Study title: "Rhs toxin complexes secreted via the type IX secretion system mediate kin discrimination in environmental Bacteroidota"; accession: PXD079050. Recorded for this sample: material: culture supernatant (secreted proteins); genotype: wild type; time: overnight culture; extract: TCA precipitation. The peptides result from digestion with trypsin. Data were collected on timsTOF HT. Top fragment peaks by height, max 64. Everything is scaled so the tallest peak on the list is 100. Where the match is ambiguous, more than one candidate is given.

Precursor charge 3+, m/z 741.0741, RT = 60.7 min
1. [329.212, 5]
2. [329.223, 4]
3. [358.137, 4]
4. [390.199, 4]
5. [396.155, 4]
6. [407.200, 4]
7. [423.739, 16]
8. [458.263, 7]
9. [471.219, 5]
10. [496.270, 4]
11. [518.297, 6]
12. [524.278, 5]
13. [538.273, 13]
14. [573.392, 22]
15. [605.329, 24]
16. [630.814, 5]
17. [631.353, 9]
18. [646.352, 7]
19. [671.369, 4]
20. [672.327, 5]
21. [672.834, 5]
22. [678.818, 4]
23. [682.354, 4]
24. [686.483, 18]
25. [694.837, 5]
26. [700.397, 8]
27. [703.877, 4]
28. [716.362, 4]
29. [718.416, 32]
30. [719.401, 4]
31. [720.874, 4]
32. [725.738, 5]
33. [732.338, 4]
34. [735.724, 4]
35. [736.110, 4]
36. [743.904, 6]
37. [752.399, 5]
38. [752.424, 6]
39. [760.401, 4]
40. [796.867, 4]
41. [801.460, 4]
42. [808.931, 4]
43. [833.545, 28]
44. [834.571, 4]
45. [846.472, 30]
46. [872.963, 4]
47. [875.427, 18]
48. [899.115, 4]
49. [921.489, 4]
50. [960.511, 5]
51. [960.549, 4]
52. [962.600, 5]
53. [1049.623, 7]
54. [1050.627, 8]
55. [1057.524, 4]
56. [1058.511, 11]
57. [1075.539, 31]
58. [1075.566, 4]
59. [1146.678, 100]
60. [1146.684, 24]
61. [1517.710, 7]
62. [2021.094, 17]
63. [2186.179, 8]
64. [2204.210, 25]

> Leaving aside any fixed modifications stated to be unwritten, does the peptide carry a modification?
Yes: deamidation on N9.

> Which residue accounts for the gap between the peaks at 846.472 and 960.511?
Spacing 114.039 -> asparagine (N), residue mass 114.043.

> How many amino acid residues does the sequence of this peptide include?
19 residues long.

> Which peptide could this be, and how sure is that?
SIKEFLQNN(+0.98)PSEFILLSIK
Conf.: firm, 99%

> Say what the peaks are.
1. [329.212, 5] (unknown)
2. [329.223, 4] (b3+)
3. [358.137, 4] (internal QNN(+0.98))
4. [390.199, 4] (internal EFL)
5. [396.155, 4] (unknown)
6. [407.200, 4] (unknown)
7. [423.739, 16] (b7++)
8. [458.263, 7] (b4+)
9. [471.219, 5] (internal LQNN(+0.98))
10. [496.270, 4] (unknown)
11. [518.297, 6] (internal IKEF)
12. [524.278, 5] (unknown)
13. [538.273, 13] (b9++)
14. [573.392, 22] (y5+)
15. [605.329, 24] (b5+)
16. [630.814, 5] (unknown)
17. [631.353, 9] (y11++)
18. [646.352, 7] (unknown)
19. [671.369, 4] (unknown)
20. [672.327, 5] (unknown)
21. [672.834, 5] (unknown)
22. [678.818, 4] (unknown)
23. [682.354, 4] (unknown)
24. [686.483, 18] (y6+)
25. [694.837, 5] (b12++)
26. [700.397, 8] (b6-H2O+)
27. [703.877, 4] (unknown)
28. [716.362, 4] (unknown)
29. [718.416, 32] (b6+)
30. [719.401, 4] (unknown)
31. [720.874, 4] (unknown)
32. [725.738, 5] (unknown)
33. [732.338, 4] (unknown)
34. [735.724, 4] (unknown)
35. [736.110, 4] (unknown)
36. [743.904, 6] (y13-NH3++)
37. [752.399, 5] (y13++)
38. [752.424, 6] (unknown)
39. [760.401, 4] (unknown)
40. [796.867, 4] (unknown)
41. [801.460, 4] (unknown)
42. [808.931, 4] (unknown)
43. [833.545, 28] (y7+)
44. [834.571, 4] (unknown)
45. [846.472, 30] (b7+)
46. [872.963, 4] (unknown)
47. [875.427, 18] (unknown)
48. [899.115, 4] (unknown)
49. [921.489, 4] (unknown)
50. [960.511, 5] (b8+)
51. [960.549, 4] (unknown)
52. [962.600, 5] (y8+)
53. [1049.623, 7] (y9+)
54. [1050.627, 8] (y9+ 13C)
55. [1057.524, 4] (b9-H2O+)
56. [1058.511, 11] (b9-NH3+)
57. [1075.539, 31] (b9+)
58. [1075.566, 4] (unknown)
59. [1146.678, 100] (y10+)
60. [1146.684, 24] (unknown)
61. [1517.710, 7] (b13-H2O+)
62. [2021.094, 17] (y17+)
63. [2186.179, 8] (unknown)
64. [2204.210, 25] (unknown)

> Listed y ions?
y5, y6, y7, y8, y9, y10, y11, y13 and y17.

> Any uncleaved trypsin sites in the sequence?
1, located after K3.

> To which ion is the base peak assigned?
Ion y10+ is the peak at m/z 1146.678: the last 10 residues (PSEFILLSIK), charge 1+.

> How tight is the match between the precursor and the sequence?
That is an error of -1.7 ppm, since the calculated m/z is 741.0753.